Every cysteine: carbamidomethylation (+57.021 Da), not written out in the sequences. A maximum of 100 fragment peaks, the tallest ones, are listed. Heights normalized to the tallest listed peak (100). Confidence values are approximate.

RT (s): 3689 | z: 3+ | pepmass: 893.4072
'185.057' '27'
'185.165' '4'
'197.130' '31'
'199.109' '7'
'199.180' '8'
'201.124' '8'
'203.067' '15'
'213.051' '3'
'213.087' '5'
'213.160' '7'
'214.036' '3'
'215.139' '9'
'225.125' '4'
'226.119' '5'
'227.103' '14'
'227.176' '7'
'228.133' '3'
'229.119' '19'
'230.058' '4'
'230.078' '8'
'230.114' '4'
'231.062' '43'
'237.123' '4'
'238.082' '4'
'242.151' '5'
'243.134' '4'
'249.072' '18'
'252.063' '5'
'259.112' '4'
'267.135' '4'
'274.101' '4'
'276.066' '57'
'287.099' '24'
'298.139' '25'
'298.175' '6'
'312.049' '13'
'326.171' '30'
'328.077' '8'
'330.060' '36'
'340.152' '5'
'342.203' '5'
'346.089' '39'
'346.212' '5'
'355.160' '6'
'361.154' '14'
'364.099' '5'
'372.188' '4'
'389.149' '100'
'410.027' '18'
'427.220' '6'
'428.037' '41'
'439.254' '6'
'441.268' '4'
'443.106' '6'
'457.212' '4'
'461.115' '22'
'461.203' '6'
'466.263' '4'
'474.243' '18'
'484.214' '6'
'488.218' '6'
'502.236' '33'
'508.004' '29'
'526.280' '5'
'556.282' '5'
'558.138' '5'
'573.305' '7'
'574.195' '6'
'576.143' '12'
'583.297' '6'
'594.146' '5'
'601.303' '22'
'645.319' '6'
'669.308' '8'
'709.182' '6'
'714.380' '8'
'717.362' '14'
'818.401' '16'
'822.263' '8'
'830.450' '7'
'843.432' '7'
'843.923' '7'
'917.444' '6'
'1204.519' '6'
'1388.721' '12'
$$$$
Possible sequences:
1. CDLLVLKPEAYQTPVELDDDDDD (probable, 90%)
Molecular formula: C114H176N26O46S
Calculated monoisotopic mass: 2677.1953 Da
Precursor error: +1.7 ppm
Intensity explained: 47%
Stretches of unproven order: C1-D2, K7-E16
Fragment annotation: y2-H2O (231.062) | y2 (249.072) | b2 (276.066) | int PEA (298.139) | int TPV (298.175) | int PVE (326.171) | int DLL (342.203) | y3-H2O (346.089) | a3 (361.154) | y3 (364.099) | b3 (389.149) | int TPVE (427.220) | int PVEL (439.254) | int DLLV (441.268) | y4-H2O (461.115) | int PEAY (461.203) | b4 (502.236) | b9-NH3^2+ (526.280) | a5 (573.305) | y5-H2O (576.143) | b5-H2O (583.297) | b5 (601.303) | int PVELDD (669.308) | y6 (709.182) | b6 (714.380) | y7 (822.263)

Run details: Origin (species): Klebsiella pneumoniae. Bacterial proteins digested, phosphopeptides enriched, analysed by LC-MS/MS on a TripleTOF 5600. Conditions of this sample: extract: phosphopeptide enrichment. Digested with trypsin. Spectrometer: TripleTOF 5600.